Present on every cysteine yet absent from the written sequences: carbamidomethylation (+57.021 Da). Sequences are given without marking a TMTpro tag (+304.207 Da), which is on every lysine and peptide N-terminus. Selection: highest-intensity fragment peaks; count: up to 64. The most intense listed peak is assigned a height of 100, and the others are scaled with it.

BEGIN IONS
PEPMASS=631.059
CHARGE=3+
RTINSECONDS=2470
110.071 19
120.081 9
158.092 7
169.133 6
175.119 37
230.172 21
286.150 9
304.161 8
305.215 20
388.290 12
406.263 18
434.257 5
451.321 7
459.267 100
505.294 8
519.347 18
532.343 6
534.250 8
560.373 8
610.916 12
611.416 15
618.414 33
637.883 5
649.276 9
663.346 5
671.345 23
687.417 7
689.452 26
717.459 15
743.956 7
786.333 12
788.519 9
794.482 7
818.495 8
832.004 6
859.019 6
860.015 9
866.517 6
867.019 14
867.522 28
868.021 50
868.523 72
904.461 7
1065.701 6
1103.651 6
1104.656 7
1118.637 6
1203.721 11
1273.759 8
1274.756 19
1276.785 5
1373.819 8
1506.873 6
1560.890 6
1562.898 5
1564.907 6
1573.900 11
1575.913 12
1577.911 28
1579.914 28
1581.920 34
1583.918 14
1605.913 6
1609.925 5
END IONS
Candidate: TLVAVKPDGVQR (near certain, 99%)
Elemental formula: C72[13C]14H149N19[15N]4O23 | Theoretical neutral mass: 1890.1548 Da | Matched intensity: 37% | Bond coverage: 8 of 11 | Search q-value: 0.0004 | Taxon: Homo sapiens | Measured neutral mass: 1890.155 Da | Order not fixed by the main ion series: P7-D8, G9-Q11
Labelled peaks: 158.092: y1-NH3 | 175.119: y1 | 286.150: y2-NH3 | 305.215: intact tag | 406.263: b1 | 459.267: y4 | 519.347: b2 | 610.916: b6++ | 611.416: b6++ 13C | 618.414: b3 | 671.345: y6 | 689.452: b4 | 788.519: b5 | 859.019: b11++ | 1103.651: y7 | 1104.656: y7 13C | 1273.759: y9

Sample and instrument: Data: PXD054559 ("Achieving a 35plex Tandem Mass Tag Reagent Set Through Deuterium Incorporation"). In terms of species, the sample is from Homo sapiens. Conditions of this sample: material: cells. The protein sample was treated with trypsin for digestion. Spectra were acquired by HCD fragmentation.